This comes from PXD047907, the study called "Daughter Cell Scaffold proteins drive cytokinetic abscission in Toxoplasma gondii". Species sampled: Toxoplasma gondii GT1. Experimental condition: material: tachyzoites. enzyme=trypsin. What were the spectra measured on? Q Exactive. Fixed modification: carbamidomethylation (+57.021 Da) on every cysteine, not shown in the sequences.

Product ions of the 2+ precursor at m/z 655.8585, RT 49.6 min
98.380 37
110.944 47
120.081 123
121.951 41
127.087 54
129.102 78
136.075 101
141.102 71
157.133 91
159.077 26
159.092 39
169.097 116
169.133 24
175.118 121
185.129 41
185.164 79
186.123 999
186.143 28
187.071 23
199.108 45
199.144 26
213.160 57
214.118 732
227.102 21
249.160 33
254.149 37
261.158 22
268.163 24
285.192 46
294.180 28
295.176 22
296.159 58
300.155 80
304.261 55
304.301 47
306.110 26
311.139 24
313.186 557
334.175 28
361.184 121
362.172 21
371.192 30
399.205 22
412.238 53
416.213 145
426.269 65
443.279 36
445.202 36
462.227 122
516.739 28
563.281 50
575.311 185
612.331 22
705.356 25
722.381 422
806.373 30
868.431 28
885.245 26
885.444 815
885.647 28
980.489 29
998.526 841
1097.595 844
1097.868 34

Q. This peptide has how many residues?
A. The peptide is 11 residues long.

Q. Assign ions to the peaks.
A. 175.118 y1; 361.184 y3; 462.227 y4; 575.311 y5; 722.381 y6; 885.444 y7; 998.526 y8; 1097.595 y9; 214.118 b2; 313.186 b3; 426.269 b4; 445.202 y4-NH3; 705.356 y6-NH3; 295.176 b3-H2O; 296.159 b3-NH3; 186.123 a2; 285.192 a3; 159.077 int TG; 185.164 int VL-CO; 187.071 int GE; 199.144 int VV; 213.160 int VL; 261.158 int FL; 311.139 int YF; 120.081 F immonium; 136.075 Y immonium

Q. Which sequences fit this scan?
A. NVVLYFLTGER
Assignment confidence: 0.99
Not ruled out: none

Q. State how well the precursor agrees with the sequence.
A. Computed m/z 655.8588, giving -0.4 ppm error.